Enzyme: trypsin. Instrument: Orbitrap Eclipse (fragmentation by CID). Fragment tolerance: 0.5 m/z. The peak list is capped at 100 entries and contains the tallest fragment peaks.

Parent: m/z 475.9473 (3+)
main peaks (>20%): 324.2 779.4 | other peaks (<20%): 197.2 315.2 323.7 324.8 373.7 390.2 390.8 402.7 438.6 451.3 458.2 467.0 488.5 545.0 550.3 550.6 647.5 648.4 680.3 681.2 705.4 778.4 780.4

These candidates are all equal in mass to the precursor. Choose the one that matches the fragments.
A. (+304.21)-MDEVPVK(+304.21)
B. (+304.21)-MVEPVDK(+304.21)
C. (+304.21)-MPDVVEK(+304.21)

A, i.e. (+304.21)-MDEVPVK(+304.21).

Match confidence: 99%
Fragment assignments: {"451.3": "y1", "647.5": "y3", "324.2": "y3(2+)", "680.3": "b3", "779.4": "b4", "390.2": "b4(2+)", "648.4": "y3 13C", "681.2": "b3 13C", "780.4": "b4 13C"}